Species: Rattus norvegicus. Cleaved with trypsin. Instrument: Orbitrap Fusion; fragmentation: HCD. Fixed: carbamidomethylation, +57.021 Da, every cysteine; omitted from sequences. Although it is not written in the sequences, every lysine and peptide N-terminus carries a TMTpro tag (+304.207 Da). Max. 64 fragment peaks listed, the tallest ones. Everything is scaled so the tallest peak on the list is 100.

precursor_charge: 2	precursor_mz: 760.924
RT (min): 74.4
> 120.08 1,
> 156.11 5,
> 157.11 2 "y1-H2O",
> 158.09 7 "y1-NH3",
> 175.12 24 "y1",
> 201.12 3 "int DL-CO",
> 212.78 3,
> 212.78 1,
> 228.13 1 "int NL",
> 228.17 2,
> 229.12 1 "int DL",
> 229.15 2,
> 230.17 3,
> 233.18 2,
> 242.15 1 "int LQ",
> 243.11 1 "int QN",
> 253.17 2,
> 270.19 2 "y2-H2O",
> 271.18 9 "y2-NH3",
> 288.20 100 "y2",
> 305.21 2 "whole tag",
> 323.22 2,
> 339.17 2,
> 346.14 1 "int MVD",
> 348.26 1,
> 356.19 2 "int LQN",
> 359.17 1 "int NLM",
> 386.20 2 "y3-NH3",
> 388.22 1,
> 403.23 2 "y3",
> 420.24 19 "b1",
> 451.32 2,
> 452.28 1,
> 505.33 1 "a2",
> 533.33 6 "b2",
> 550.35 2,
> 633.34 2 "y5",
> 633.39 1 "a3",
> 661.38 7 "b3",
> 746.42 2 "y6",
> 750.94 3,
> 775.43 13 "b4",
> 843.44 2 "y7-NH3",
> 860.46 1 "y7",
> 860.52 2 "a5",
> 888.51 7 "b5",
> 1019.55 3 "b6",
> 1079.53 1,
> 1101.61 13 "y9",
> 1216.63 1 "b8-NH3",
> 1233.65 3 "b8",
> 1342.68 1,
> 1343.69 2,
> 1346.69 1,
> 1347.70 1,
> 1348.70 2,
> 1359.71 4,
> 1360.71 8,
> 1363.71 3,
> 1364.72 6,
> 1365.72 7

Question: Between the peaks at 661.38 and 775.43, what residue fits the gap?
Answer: gap=114.05; residue=asparagine (N); residue mass=114.04

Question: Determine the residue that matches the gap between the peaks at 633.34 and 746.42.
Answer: A residue mass of 113.08, that of leucine or isoleucine (L/I), matches the observed gap of 113.08.

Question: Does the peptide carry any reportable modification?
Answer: No, there is none to report.

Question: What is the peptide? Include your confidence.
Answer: DLQNLMVDLR
Estimated confidence: high

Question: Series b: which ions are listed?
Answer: b1, b2, b3, b4, b5, b6 and b8.

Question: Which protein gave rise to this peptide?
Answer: Mitochondrial potassium channel (Ccdc51, Q5PPN7), residues 261 to 270.

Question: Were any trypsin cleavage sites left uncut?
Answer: Zero.